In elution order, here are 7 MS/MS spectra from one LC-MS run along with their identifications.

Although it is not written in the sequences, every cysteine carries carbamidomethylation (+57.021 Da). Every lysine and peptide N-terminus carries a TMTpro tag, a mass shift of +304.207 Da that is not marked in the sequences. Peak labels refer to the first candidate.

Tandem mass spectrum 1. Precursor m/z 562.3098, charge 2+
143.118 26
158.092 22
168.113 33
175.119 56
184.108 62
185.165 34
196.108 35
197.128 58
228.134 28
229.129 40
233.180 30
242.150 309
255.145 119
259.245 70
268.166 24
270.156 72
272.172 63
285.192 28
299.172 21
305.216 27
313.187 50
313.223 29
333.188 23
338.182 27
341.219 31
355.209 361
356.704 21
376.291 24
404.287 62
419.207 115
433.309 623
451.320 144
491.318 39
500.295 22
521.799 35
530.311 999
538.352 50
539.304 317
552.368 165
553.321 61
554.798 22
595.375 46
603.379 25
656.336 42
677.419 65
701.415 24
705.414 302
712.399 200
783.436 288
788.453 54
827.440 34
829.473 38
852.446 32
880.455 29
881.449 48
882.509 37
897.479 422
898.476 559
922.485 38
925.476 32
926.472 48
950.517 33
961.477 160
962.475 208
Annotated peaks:
| m/z | ion |
|---|---|
| 158.09 | y1-17 |
| 175.12 | y1 |
| 255.15 | y2-17 |
| 272.17 | y2 |
| 305.22 | intact tag |
| 355.21 | y3-64 |
| 376.29 | a1 |
| 404.29 | b1 |
| 419.21 | y3 |
| 491.32 | b2 |
| 530.31 | precursor-64^2 |
| 656.34 | y6-64 |
| 677.42 | a4 |
| 705.41 | b4 |
| 788.45 | b5-64 |
| 852.45 | b5 |
Matches: {"VSVDM(+15.99)PR": "high"}
Precursor mass error: +2.0 ppm; Matched intensity: 33%; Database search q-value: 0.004; Precursor neutral mass: 1122.605 Da

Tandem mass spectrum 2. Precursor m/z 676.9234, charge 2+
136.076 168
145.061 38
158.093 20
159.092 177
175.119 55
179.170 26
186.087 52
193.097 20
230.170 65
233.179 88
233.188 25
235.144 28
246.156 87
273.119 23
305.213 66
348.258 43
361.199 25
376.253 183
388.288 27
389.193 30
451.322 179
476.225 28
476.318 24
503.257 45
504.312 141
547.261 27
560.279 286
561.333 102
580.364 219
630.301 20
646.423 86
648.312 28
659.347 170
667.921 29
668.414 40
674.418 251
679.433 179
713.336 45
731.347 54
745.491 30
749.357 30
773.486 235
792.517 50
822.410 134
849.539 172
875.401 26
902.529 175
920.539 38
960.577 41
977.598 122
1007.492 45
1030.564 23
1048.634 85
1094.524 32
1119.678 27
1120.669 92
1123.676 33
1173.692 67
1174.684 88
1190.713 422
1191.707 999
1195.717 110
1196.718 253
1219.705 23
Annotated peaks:
| m/z | ion |
|---|---|
| 305.21 | intact tag |
| 348.26 | a1 |
| 376.25 | b1 |
| 451.32 | y1 |
| 476.32 | a2 |
| 504.31 | b2 |
| 561.33 | b3 |
| 580.36 | y2 |
| 646.42 | a4 |
| 667.92 | precursor-18^2 |
| 668.41 | precursor-17^2 |
| 674.42 | b4 |
| 679.43 | y3 |
| 745.49 | a5 |
| 773.49 | b5 |
| 792.52 | y4 |
| 849.54 | y5 |
| 902.53 | b6 |
| 960.58 | y6-17 |
| 977.60 | y6 |
Matches: {"AQGLVEK": "very high"}
Precursor mass error: +0.1 ppm; Matched intensity: 36%; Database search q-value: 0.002; Precursor neutral mass: 1351.832 Da

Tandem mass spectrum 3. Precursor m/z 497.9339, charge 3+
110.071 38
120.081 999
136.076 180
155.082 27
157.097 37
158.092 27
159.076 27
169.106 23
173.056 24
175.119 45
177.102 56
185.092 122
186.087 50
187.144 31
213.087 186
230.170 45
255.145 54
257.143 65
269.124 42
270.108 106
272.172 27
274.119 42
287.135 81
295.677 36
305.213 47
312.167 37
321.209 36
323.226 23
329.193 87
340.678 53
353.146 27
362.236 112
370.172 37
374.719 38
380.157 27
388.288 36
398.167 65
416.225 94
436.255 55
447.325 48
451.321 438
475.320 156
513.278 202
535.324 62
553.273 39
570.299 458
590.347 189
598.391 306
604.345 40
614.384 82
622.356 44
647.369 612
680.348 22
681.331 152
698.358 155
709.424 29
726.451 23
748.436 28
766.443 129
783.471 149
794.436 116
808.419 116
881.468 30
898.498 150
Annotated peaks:
| m/z | ion |
|---|---|
| 120.08 | imm F |
| 155.08 | int(GP) |
| 157.10 | int(PS-28) |
| 158.09 | y1-17 |
| 173.06 | int(DG) |
| 175.12 | y1 |
| 185.09 | int(PS) |
| 186.09 | int(QG) |
| 255.15 | y2-17 |
| 257.14 | y5^2 |
| 272.17 | y2 |
| 305.21 | intact tag |
| 312.17 | y3-17 |
| 329.19 | y3 |
| 340.68 | y7-18^2 |
| 362.24 | b1 |
| 370.17 | int(QGPS) |
| 416.23 | y4 |
| 447.33 | a2 |
| 475.32 | b2 |
| 513.28 | y5 |
| 553.27 | y6-17 |
| 570.30 | y6 |
| 590.35 | b3 |
| 647.37 | b4 |
| 680.35 | y7-18 |
| 681.33 | y7-17 |
| 698.36 | y7 |
| 766.44 | a5 |
| 794.44 | b5 |
Matches: {"GLDGFQGPSGPR": "very high"}
Precursor mass error: -0.2 ppm; Matched intensity: 61%; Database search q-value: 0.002; Precursor neutral mass: 1490.780 Da

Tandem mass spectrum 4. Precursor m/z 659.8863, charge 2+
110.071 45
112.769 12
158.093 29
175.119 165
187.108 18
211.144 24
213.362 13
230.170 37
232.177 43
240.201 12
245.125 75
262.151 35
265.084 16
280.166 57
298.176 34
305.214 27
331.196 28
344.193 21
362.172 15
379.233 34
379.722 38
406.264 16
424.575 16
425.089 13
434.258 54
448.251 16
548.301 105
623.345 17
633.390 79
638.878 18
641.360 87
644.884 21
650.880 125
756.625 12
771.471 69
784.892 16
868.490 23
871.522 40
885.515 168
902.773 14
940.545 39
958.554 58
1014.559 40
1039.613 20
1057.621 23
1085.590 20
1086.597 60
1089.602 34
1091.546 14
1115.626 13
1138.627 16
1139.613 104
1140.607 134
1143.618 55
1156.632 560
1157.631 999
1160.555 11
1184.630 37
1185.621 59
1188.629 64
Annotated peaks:
| m/z | ion |
|---|---|
| 158.09 | y1-17 |
| 175.12 | y1 |
| 245.13 | y2-17 |
| 262.15 | y2 |
| 280.17 | int(PLS-18) |
| 298.18 | int(PLS) |
| 305.21 | intact tag |
| 344.19 | y3-17 |
| 406.26 | a1 |
| 434.26 | b1 |
| 448.25 | y4 |
| 548.30 | b2 |
| 633.39 | a3 |
| 641.36 | y6-17 |
| 650.88 | precursor-18^2 |
| 771.47 | y7 |
| 868.49 | y8-17 |
| 871.52 | b5 |
| 885.52 | y8 |
| 940.55 | b6-18 |
| 958.55 | b6 |
| 1039.61 | b7-18 |
| 1057.62 | b7 |
Matches: {"ENLPLSVSR": "very high"}
Precursor mass error: +0.3 ppm; Matched intensity: 34%; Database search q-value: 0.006; Precursor neutral mass: 1317.758 Da

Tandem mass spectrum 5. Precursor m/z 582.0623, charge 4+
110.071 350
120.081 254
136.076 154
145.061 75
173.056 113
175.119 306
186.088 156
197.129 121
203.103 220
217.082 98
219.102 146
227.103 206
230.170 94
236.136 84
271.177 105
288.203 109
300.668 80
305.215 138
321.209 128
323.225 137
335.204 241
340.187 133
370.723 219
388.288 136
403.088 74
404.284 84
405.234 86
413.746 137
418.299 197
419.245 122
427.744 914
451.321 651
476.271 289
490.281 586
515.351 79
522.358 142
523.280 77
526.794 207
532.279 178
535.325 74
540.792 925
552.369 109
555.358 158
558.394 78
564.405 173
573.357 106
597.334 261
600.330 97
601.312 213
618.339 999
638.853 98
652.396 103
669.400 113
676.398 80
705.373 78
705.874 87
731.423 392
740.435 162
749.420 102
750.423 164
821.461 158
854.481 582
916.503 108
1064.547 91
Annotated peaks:
| m/z | ion |
|---|---|
| 110.07 | imm H |
| 145.06 | int(DG-28) |
| 173.06 | int(DG) |
| 175.12 | y1 |
| 186.09 | int(NA) |
| 217.08 | int(TD) |
| 227.10 | int(PE) |
| 271.18 | y2-17 |
| 288.20 | y2 |
| 305.22 | intact tag |
| 335.20 | b3^2 |
| 340.19 | int(PEL) |
| 370.72 | b4^2 |
| 418.30 | b1 |
| 419.25 | y3 |
| 427.74 | b5^2 |
| 476.27 | b6^2 |
| 490.28 | y4 |
| 532.28 | b7-17^2 |
| 540.79 | b7^2 |
| 555.36 | b2 |
| 597.33 | b8^2 |
| 601.31 | y5-17 |
| 618.34 | y5 |
| 638.85 | b9-18^2 |
| 669.40 | b3 |
| 705.37 | b10^2 |
| 705.87 | b10^2 iso1 |
| 731.42 | y6 |
| 740.44 | b4 |
| 854.48 | b5 |
| 916.50 | y8 |
Matches: {"IHNANPELTDGQIQAMLR": "very high"}
Precursor mass error: -1.3 ppm; Matched intensity: 66%; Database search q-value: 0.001; Precursor neutral mass: 2324.220 Da

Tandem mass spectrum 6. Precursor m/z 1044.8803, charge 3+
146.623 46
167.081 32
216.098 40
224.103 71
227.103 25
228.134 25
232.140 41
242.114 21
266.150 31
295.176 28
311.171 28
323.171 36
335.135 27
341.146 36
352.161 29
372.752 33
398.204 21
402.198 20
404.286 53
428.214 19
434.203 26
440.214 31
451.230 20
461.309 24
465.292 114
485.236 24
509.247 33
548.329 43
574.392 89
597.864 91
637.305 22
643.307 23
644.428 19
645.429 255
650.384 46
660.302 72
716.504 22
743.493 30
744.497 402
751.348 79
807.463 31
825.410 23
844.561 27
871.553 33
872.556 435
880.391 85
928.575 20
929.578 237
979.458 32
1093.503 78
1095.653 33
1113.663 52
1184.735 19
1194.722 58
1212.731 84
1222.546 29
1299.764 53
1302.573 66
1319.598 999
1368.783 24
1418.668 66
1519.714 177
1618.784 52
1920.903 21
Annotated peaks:
| m/z | ion |
|---|---|
| 216.10 | int(SQ) |
| 224.10 | int(GPS-18) |
| 227.10 | int(PE) |
| 228.13 | int(VQ) |
| 232.14 | y2 |
| 242.11 | int(GPS) |
| 335.14 | int(NYG) |
| 341.15 | int(PEN) |
| 402.20 | int(VSSQ) |
| 404.29 | b1 |
| 440.21 | int(VPEN) |
| 461.31 | b2 |
| 509.25 | y4 |
| 574.39 | b3 |
| 637.31 | y5 |
| 645.43 | b4 |
| 660.30 | y11^2 |
| 716.50 | a5 |
| 744.50 | b5 |
| 751.35 | y6 |
| 844.56 | a6 |
| 872.56 | b6 |
| 880.39 | y7 |
| 929.58 | b7 |
| 979.46 | y8 |
| 1093.50 | y9 |
| 1095.65 | b9-18 |
| 1113.66 | b9 |
| 1184.74 | a10 |
| 1194.72 | b10-18 |
| 1212.73 | b10 |
| 1222.55 | y10 |
| 1299.76 | b11 |
| 1302.57 | y11-17 |
| 1319.60 | y11 |
| 1368.78 | b12-18 |
| 1418.67 | y12 |
| 1519.71 | y13 |
| 1618.78 | y14 |
| 1920.90 | y17 |
Matches: {"VGLAVQGPSVSSQVTVPENVENQNYGR": "very high"}
Precursor mass error: +0.6 ppm; Matched intensity: 83%; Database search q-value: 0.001; Precursor neutral mass: 3131.619 Da

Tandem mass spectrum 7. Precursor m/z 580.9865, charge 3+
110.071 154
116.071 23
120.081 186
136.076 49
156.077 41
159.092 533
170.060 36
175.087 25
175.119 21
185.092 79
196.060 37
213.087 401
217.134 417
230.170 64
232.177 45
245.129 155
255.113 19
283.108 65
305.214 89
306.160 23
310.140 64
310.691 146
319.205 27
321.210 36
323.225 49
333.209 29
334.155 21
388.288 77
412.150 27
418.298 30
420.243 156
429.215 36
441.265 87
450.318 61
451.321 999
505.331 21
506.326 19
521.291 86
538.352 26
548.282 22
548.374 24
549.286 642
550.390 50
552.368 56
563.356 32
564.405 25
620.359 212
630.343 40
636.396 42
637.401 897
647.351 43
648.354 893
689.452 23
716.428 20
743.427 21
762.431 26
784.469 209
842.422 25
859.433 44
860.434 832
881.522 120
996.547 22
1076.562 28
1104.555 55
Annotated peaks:
| m/z | ion |
|---|---|
| 120.08 | imm F |
| 159.09 | imm W |
| 185.09 | int(PD-28) |
| 213.09 | int(PD) |
| 217.13 | int(PF-28) |
| 245.13 | int(PF) |
| 305.21 | intact tag |
| 306.16 | int(FW-28) |
| 310.14 | int(PDP) |
| 310.69 | y2-17^2 |
| 319.21 | y2^2 |
| 334.16 | int(FW) |
| 420.24 | b1 |
| 441.27 | y4^2 |
| 451.32 | y1 |
| 521.29 | a2 |
| 549.29 | b2 |
| 620.36 | a3 |
| 630.34 | b3-18 |
| 637.40 | y2 |
| 648.35 | b3 |
| 784.47 | y3 |
| 842.42 | b5-18 |
| 860.43 | b5 |
| 881.52 | y4 |
| 996.55 | y5 |
| 1076.56 | a7 |
| 1104.56 | b7 |
Matches: {"DEVPDPFWK": "very high"}
Precursor mass error: -0.2 ppm; Matched intensity: 84%; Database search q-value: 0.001; Precursor neutral mass: 1739.938 Da

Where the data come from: Organism: Mus musculus. Sample details: extract: streptavidin-enriched biotinylated proteins; fraction: fraction 5. Digestion protease: trypsin. Fragmentation by HCD.